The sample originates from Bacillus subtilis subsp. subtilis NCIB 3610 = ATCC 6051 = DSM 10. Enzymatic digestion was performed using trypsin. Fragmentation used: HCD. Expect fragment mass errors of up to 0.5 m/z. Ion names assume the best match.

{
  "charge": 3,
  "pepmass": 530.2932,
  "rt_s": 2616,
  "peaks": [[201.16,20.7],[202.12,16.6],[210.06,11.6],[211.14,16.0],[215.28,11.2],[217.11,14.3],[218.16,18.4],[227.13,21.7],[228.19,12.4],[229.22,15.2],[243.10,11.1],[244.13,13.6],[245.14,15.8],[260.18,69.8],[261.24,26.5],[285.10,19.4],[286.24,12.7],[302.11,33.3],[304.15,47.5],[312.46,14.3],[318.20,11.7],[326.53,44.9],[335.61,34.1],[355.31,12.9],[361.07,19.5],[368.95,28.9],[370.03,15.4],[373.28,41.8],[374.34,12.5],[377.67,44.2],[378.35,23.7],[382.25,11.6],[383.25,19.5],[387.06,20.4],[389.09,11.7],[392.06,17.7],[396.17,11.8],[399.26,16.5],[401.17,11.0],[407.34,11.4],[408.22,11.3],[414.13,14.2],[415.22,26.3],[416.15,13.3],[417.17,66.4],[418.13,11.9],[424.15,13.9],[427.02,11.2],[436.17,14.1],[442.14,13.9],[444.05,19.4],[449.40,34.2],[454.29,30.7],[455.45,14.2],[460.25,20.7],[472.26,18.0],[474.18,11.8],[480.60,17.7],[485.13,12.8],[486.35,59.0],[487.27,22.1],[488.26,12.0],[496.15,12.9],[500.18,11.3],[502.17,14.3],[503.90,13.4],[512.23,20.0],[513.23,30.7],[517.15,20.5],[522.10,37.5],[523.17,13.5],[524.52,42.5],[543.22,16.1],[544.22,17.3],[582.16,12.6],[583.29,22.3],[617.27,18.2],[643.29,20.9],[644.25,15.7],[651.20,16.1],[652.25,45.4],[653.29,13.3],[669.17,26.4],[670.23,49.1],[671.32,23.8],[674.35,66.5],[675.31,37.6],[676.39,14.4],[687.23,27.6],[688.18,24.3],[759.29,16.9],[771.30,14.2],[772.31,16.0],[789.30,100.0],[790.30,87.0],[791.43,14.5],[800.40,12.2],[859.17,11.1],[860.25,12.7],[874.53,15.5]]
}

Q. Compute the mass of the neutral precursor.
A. That works out to 1587.858 Da: (m/z − 1.00728) × 3.

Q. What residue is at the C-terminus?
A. Lysine [K].

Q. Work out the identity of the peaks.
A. 260.18 (y2) | 373.28 (y3) | 486.35 (y4) | 674.35 (y6) | 789.30 (y7) | 687.23 (b6) | 800.40 (b7) | 210.06 (b2-H2O) | 670.23 (b6-NH3) | 617.27 (y5 or y11(2+)) | 524.52 (parent-H2O(3+)) | 374.34 (y3 13C) | 487.27 (y4 13C) | 671.32 (b6-NH3 13C) | 675.31 (y6 13C)

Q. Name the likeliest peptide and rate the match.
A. QVKDESLDGMLIIK
Confidence: 0.99
Could also be: none

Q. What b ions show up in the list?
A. b6 and b7.

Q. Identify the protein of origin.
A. Uncharacterized protein YhaP (yhaP, O07523), residues 95 to 108.

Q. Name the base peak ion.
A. Ion: y7. m/z: 789.30. Corresponds to the last 7 residues (DGMLIIK), charge 1+.

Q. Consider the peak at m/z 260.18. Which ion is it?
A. The ion y2 gives the peak at m/z 260.18; it corresponds to the last 2 residues (IK), charge 1+.